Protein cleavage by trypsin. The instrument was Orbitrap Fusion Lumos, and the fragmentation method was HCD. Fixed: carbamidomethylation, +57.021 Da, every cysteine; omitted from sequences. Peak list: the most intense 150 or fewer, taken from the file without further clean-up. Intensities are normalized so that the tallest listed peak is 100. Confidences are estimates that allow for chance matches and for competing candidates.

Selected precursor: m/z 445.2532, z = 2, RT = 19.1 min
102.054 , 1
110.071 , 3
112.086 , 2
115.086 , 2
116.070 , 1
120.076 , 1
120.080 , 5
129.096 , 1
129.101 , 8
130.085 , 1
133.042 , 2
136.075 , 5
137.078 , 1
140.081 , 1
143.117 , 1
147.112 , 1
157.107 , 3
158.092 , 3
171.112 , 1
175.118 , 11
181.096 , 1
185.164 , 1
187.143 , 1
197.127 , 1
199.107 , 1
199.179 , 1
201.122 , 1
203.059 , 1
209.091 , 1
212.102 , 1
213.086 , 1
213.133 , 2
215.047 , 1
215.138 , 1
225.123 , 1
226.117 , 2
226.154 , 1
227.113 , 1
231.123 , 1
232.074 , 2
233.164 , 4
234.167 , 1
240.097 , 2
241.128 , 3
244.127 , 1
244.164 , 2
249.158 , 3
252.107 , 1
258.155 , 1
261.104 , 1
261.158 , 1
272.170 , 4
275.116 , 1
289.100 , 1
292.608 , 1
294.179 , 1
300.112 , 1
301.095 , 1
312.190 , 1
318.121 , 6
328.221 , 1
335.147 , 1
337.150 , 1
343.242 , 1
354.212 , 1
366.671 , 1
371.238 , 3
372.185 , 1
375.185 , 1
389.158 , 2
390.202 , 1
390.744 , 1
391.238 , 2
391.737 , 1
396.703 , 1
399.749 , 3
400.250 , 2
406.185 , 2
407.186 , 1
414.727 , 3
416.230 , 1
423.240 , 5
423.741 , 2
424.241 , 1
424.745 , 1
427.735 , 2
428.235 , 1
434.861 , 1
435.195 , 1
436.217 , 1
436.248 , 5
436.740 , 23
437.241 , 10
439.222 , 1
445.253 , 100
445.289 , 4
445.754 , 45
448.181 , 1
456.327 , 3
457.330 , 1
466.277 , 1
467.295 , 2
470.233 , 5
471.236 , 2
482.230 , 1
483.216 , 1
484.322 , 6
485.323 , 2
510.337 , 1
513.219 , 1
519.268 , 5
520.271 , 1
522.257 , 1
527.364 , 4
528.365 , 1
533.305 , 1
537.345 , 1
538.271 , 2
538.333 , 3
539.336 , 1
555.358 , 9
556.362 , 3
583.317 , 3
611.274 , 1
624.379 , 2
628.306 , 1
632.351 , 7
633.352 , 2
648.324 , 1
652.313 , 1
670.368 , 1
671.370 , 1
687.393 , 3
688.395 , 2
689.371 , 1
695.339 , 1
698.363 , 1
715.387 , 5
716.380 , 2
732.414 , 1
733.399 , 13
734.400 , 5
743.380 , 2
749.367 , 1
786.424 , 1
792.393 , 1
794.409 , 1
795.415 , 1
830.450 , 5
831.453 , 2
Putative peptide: RTLLACR 99%
Precursor mass error: -5.1 ppm | Matched intensity: 68% | Cleavages seen: 6 of 6 | Measured neutral mass: 888.492 Da | Residues the ladder does not order: none
Matched peaks:
175.118  y1
335.147  y2
406.185  y3
519.268  y4
632.351  y5
733.399  y6
258.155  b2
371.238  b3
484.322  b4
555.358  b5
715.387  b6
157.107  y1-18
158.092  y1-17
318.121  y2-17
389.158  y3-17
241.128  b2-17
354.212  b3-17
467.295  b4-17
537.345  b5-18
538.333  b5-17
698.363  b6-17
343.242  a3
456.327  a4
527.364  a5
687.393  a6
436.248  prec-18(2+)
436.740  prec-17(2+)
445.253  prec(2+)
187.143  internal TL-28
197.127  internal TL-18
215.138  internal TL
232.074  internal AC
328.221  internal TLL
112.086  immonium R-17
133.042  immonium C(cam)
407.186  y3 iso1
437.241  prec-17(2+) iso1
445.754  prec(2+) iso1
457.330  a4 iso1
485.323  b4 iso1
520.271  y4 iso1
528.365  a5 iso1
539.336  b5-17 iso1
556.362  b5 iso1
633.352  y5 iso1
688.395  a6 iso1
734.400  y6 iso1